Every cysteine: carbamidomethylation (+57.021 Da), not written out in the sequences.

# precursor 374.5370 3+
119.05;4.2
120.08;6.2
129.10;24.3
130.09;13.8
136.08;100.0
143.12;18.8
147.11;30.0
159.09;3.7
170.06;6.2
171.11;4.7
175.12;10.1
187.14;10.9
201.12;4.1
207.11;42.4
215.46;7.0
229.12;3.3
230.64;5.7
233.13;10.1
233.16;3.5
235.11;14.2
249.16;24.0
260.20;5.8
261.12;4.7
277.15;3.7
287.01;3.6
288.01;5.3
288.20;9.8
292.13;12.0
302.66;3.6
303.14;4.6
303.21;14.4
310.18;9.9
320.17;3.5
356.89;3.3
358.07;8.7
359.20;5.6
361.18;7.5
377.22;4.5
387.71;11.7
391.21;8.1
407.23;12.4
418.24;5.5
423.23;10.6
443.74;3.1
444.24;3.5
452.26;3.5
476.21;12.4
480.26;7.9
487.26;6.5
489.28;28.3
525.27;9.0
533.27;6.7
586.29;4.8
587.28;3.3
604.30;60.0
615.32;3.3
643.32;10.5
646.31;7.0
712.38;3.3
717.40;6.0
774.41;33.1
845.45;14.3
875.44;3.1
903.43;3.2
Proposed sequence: IYAGIDADRK
Assignment confidence: 99%
Modifications: none | Error: +1.3 ppm | Bonds covered: 8 of 9 | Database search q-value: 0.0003 | Order not fixed by the main ion series: I1-Y2
Interpreted peaks: y1 +K at 147.11 | y2 +R at 303.21 | y3 +D at 418.24 | y4 +A at 489.28 | y5 +D at 604.30 | y5++ at 302.66 | y6++ +I at 359.20 | y7 +G at 774.41 | y7++ at 387.71 | y8 +A at 845.45 | y8++ at 423.23 | b2 +IY at 277.15 | y1-H2O at 129.10 | y1-NH3 at 130.09 | y5-H2O at 586.29 | y5-NH3 at 587.28 | a2 at 249.16 | GI-CO internal at 143.12 | GI internal at 171.11 | ID-CO internal at 201.12 | YA-CO internal at 207.11 | ID internal at 229.12 | YA internal at 235.11 | YAG internal at 292.13 | imm(Y) at 136.08

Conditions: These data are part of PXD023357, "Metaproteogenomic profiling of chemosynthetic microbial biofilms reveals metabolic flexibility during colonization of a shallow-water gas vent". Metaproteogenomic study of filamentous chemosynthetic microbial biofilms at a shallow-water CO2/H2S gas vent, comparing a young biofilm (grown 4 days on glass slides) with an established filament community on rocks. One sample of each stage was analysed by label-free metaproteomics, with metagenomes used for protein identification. Sample details: organism: microbial mat metagenome (Epsilon- and Gammaproteobacteria); material: filamentous microbial biofilm; setting: shallow-water marine gas vent, about 3 m depth; extract: total protein, Laemmli buffer and urea, in-gel trypsin digest; method: label-free nanoLC-MS/MS, C18, Q Exactive HF, data-dependent acquisition. The enzyme used for digestion was trypsin.